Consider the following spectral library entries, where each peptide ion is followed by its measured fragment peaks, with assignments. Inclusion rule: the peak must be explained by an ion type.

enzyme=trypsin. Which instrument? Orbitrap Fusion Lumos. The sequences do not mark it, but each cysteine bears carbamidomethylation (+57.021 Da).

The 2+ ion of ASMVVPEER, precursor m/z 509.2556
mz:530.256 int:100 y4
mz:629.324 int:78 y5
mz:728.392 int:57 y6
mz:272.106 int:38 b3-H2O
mz:104.053 int:30 M immonium
mz:859.433 int:20 y7
mz:304.161 int:19 y2
mz:203.121 int:15 int(MV-CO)
mz:389.185 int:13 b4
mz:175.119 int:11 y1
mz:290.116 int:11 b3
mz:231.116 int:10 int(MV)
mz:513.228 int:9 y4-NH3
mz:361.191 int:8 a4
mz:159.076 int:6 b2
mz:318.149 int:6 int(SMV)
mz:131.081 int:5 a2
mz:219.079 int:4 int(SM)
mz:191.084 int:3 int(SM-CO)
mz:371.176 int:3 b4-H2O
mz:265.632 int:3 y4++
mz:197.128 int:2 int(VP)
mz:171.148 int:2 int(VV-CO)
mz:199.144 int:2 int(VV)
mz:315.166 int:2 y5++
mz:433.203 int:2 y3
mz:946.460 int:2 y8
mz:262.120 int:1 a3
mz:356.141 int:1 int(PEE)
mz:141.065 int:1 b2-H2O
Reliability: firm

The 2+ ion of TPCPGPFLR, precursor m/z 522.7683
mz:686.397 int:100 y6
mz:846.427 int:37 y7
mz:133.043 int:20 C(cam) immonium
mz:258.090 int:14 int(PC)
mz:589.345 int:13 y5
mz:943.479 int:11 y8
mz:171.112 int:10 a2
mz:230.095 int:9 int(PC-CO)
mz:532.324 int:7 y4
mz:175.119 int:6 y1
mz:199.107 int:6 b2
mz:359.138 int:5 b3
mz:233.164 int:4 int(FL-CO)
mz:669.371 int:4 y6-NH3
mz:120.081 int:3 F immonium
mz:315.111 int:2 int(CPG)
mz:341.128 int:2 b3-H2O
mz:261.158 int:2 int(FL)
mz:155.080 int:2 int(PG)
mz:266.665 int:2 y4++
mz:288.202 int:1 y2
mz:572.312 int:1 y5-NH3
mz:512.282 int:1 int(PGPFL)
Reliability: firm

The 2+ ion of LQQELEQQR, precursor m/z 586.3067
mz:930.461 int:100 y7
mz:802.404 int:31 y6
mz:673.360 int:28 y5
mz:1040.512 int:26 y8-H2O
mz:912.450 int:25 y7-H2O
mz:242.149 int:25 b2
mz:560.279 int:24 y4
mz:1041.493 int:20 y8-NH3
mz:913.437 int:19 y7-NH3
mz:431.237 int:16 y3
mz:225.123 int:13 b2-NH3
mz:175.119 int:8 y1
mz:240.097 int:6 int(QE-H2O)
mz:303.174 int:4 y2
mz:258.108 int:4 int(QE)
mz:101.070 int:4 Q immonium
mz:257.123 int:3 int(QQ)
mz:371.189 int:3 int(QEL)
mz:482.229 int:3 b4-NH3
mz:499.253 int:3 b4
mz:370.209 int:2 b3
mz:1058.514 int:2 y8
mz:543.251 int:2 y4-NH3
mz:286.150 int:2 y2-NH3
mz:785.376 int:2 y6-NH3
mz:542.268 int:2 y4-H2O
mz:655.359 int:2 y5-H2O
mz:243.131 int:2 int(EL)
mz:414.208 int:2 y3-NH3
mz:102.054 int:1 E immonium
Reliability: firm

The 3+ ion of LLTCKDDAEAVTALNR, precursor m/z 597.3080
mz:574.330 int:100 y5
mz:673.399 int:37 y6
mz:473.281 int:35 y4
mz:175.119 int:25 y1
mz:199.181 int:24 a2
mz:744.436 int:22 y7
mz:402.246 int:18 y3
mz:1563.743 int:16 y14
mz:1117.513 int:16 b10
mz:227.175 int:14 b2
mz:488.258 int:12 b4
mz:385.216 int:9 y3-NH3
mz:651.837 int:8 y12++
Reliability: firm

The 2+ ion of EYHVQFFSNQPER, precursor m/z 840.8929
mz:1152.539 int:100 y9
mz:430.171 int:85 b3
mz:1251.609 int:62 y10
mz:1024.483 int:50 y8
mz:110.071 int:44 H immonium
mz:412.160 int:37 b3-H2O
mz:877.411 int:28 y7
mz:209.140 int:18 int(HV-CO)
mz:730.346 int:17 y6
mz:1388.672 int:17 y11
mz:1135.518 int:16 y9-NH3
mz:237.134 int:14 int(HV)
mz:175.119 int:13 y1
mz:529.244 int:12 b4
mz:401.214 int:11 y3
mz:384.183 int:10 y3-NH3
mz:301.127 int:8 int(YH)
mz:511.228 int:7 b4-H2O
mz:1134.527 int:6 y9-H2O
mz:657.297 int:6 b5
mz:501.244 int:5 a4
mz:265.119 int:5 a2
mz:639.290 int:4 b5-H2O
mz:1007.461 int:3 y8-NH3
mz:528.258 int:3 int(YHVQ)
mz:400.197 int:3 int(YHV)
mz:643.317 int:3 y5
mz:1234.592 int:2 y10-NH3
mz:951.439 int:2 b7
mz:136.076 int:2 Y immonium
mz:228.133 int:2 int(VQ)
mz:512.242 int:2 y4-NH3
mz:686.320 int:2 y11-NH3++
mz:120.081 int:1 F immonium
Reliability: firm